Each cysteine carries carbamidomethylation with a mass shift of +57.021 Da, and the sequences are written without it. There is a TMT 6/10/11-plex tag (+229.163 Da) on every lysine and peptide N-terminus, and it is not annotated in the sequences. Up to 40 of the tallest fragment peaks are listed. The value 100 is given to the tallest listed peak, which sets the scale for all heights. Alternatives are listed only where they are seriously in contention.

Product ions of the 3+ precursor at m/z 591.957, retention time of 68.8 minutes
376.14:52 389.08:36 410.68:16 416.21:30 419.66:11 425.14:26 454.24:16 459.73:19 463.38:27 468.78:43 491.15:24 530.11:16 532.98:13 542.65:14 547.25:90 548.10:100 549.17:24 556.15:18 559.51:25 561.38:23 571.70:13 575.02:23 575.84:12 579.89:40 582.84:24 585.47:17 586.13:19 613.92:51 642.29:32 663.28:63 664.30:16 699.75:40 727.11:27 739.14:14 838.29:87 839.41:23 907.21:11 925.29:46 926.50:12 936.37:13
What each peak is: y1+ = 376.14, y2+ = 491.15, y3+ = 548.10, y4+ = 663.28, y5++ = 425.14, y6+ = 936.37, y6++ = 468.78, b4+ = 739.14, b5+ = 838.29, b5++ = 419.66, b6+ = 925.29, b6++ = 463.38, b7++ = 556.15, b8++ = 613.92, b9++ = 642.29, b10++ = 699.75, y6-H2O++ = 459.73, b5-H2O++ = 410.68, b6-H2O++ = 454.24, b7-H2O++ = 547.25, precursor-H2O+++ = 586.13, y3+ isotope = 549.17, y4+ isotope = 664.30, b5+ isotope = 839.41
Peptide call: CM[Oxidation]TTVSWDGDK, probability 99%
Molecular formula: C69[13C]8H122N16[15N]2O25S2 | Theoretical neutral mass: 1772.8479 Da | Share of listed intensity explained: 72% | Bond coverage: 7 of 10 | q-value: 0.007 | Residues whose order the peaks leave open: C1-T4

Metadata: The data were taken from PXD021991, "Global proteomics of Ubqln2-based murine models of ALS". Species in the dataset: Homo sapiens and Mus musculus. Experimental condition: material: hippocampus; tmt channels: Ubqln2 knockout and wild type littermates mixed; method: TMT10-plex SPS-MS3, Orbitrap Fusion; fraction: 7. Digestion protease: trypsin. The data were collected using CID fragmentation. Low-resolution MS/MS; allow 0.5 m/z on fragment masses.